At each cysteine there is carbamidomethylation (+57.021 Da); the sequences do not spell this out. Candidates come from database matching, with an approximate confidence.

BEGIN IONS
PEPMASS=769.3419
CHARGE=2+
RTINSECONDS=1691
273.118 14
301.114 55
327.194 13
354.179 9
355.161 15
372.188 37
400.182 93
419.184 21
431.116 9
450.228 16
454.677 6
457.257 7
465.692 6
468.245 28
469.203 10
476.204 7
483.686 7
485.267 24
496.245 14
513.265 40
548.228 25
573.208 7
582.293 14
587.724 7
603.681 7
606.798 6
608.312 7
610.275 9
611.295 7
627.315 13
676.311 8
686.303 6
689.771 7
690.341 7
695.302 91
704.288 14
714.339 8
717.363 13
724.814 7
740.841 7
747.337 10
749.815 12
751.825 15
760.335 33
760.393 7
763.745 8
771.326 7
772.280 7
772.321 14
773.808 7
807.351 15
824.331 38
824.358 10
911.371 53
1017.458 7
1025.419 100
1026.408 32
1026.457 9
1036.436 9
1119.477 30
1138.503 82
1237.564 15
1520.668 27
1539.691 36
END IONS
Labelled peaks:
1025.419	y_8
400.182	b_4
695.302	y_5
1138.503	y_9
301.114	b_3
911.371	y_7
513.265	b_5
824.331	y_6
372.188	a_4
760.335	parent-H2O^2
1119.477	b_10
548.228	y_4
485.267	a_5
419.184	y_3
1237.564	y_10
273.118	a_3
496.245	b_5-NH3
627.315	b_6
610.275	b_6-NH3
676.311	y_11^2
714.339	b_7
740.841	y_12^2
Best match: GENVINSQ[Deamidated]FEEDR [very strong]
Mods: deamidation on Q8; Error: +0.0 ppm; Share of listed intensity explained: 63%; Bond coverage: 10 of 12; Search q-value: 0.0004; Source protein: Large ribosomal subunit protein bL9 (rplI, B8GVN4)

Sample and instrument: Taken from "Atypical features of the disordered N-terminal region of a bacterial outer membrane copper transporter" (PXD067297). organism=Caulobacter vibrioides NA1000. Sample conditions: strain: NA1000; medium: PYE. Proteins were subjected to digestion with trypsin. Analysis was carried out on timsTOF Pro.